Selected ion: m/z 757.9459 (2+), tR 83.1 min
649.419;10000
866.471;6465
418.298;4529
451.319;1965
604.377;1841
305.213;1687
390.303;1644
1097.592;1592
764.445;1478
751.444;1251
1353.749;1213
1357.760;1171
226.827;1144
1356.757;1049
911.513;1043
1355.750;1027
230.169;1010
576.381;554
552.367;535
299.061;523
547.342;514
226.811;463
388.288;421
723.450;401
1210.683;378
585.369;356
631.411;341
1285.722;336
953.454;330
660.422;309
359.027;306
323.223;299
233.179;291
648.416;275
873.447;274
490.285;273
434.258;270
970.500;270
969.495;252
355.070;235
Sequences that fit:
1. (tmtpro)-LWFDPTK(tmtpro): 99%
PTMs: a TMTpro tag on the N-terminus and a TMTpro tag on K7 | Chemical formula: C61[13C]14H113N11[15N]4O17 | Mass error: -1.2 ppm | Explained intensity: 73% | Bonds covered: 6 of 6 | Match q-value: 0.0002 | Protein match: Solute-binding protein family 3/N-terminal domain-containing protein (Bd1343, Q6MNB6) | Organism: Bdellovibrio bacteriovorus | Observed mass: 1513.877 Da | Order not fixed by the main ion series: none
Peak annotations:
451.319	y1
552.367	y2
649.419	y3
764.445	y4
911.513	y5
1097.592	y6
418.298	b1
604.377	b2
751.444	b3
866.471	b4
631.411	y3-H2O
390.303	a1
576.381	a2
723.450	a3
305.213	cleaved tag

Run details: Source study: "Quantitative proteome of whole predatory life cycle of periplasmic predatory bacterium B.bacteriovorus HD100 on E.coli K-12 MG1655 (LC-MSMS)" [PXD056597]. Organism(s): Bdellovibrio bacteriovorus HD100. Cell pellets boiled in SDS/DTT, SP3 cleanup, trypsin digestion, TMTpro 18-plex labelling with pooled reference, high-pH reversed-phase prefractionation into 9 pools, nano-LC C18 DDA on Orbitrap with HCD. The sample: strain: HD100 and K-12 MG1655; material: cell pellet; genotype: wild type; medium: Ca/HEPES buffer. Digest: trypsin. The mass spectrometer used for acquisition was Orbitrap Fusion Lumos.